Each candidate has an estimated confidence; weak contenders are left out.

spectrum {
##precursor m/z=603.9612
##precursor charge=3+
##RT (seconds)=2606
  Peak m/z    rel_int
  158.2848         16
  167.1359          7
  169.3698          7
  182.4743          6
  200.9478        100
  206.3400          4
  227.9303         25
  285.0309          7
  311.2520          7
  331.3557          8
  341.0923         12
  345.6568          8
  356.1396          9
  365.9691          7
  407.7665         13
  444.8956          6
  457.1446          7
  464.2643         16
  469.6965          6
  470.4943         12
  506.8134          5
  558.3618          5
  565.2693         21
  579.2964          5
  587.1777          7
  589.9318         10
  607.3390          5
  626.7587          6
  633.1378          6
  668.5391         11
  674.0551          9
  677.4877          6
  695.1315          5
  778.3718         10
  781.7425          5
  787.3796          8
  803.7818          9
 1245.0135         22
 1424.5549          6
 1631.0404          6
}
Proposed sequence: unassigned
Measured neutral mass: 1808.862 Da

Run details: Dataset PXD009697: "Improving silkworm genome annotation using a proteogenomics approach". In terms of species, the sample is from Bombyx mori. Peptides were generated by digestion with trypsin. Acquisition instrument: LTQ Orbitrap.